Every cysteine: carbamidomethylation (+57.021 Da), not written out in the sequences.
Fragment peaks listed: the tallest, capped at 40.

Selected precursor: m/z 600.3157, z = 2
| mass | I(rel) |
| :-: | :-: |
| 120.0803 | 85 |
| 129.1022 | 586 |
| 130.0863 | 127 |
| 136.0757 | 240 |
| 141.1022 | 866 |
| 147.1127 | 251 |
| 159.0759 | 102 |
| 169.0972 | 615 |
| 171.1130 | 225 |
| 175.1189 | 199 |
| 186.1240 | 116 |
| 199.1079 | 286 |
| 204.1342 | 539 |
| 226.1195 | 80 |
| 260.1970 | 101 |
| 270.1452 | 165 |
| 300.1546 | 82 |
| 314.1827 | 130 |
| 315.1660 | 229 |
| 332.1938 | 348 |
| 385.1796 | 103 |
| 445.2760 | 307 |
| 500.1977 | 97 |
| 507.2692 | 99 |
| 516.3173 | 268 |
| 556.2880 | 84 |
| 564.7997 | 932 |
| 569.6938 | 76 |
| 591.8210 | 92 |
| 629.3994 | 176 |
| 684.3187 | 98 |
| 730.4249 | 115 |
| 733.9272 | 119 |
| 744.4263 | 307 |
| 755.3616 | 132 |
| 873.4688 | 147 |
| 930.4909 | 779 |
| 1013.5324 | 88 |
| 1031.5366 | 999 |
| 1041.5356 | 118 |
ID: APTGEN[Deamidated]LALQGK
Confidence in the match: almost certain, 99%
Modified residues: deamidation on N6
Elemental formula: C51H86N14O19
Mass error: -2.1 ppm
Bonds covered: 11 of 11
What each peak is: y1 147.1127 | y2 204.1342 | y3 332.1938 | y4 445.2760 | y5 516.3173 | y6 629.3994 | y7 744.4263 | y8 873.4688 | y9 930.4909 | y10 1031.5366 | y11^2 564.7997 | b2 169.0972 | b3 270.1452 | b7 684.3187 | b8 755.3616 | y1-H2O 129.1022 | y1-NH3 130.0863 | y2-H2O 186.1240 | y3-H2O 314.1827 | y3-NH3 315.1660 | y10-H2O 1013.5324 | y10-H2O^2 507.2692 | y11-NH3^2 556.2880 | a2 141.1022 | internal-TG 159.0759 | internal-PT-CO 171.1130 | internal-PT 199.1079 | internal-N[Deamidated]LA 300.1546 | internal-PTGEN[Deamidated] 500.1977

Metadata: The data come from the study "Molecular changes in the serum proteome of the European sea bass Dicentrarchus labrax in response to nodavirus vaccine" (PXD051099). Sample source (organism): Dicentrarchus labrax. Sample conditions: material: blood serum. Peptides were produced with trypsin as the protease. Measurements were performed with Orbitrap Exploris 480 as the instrument.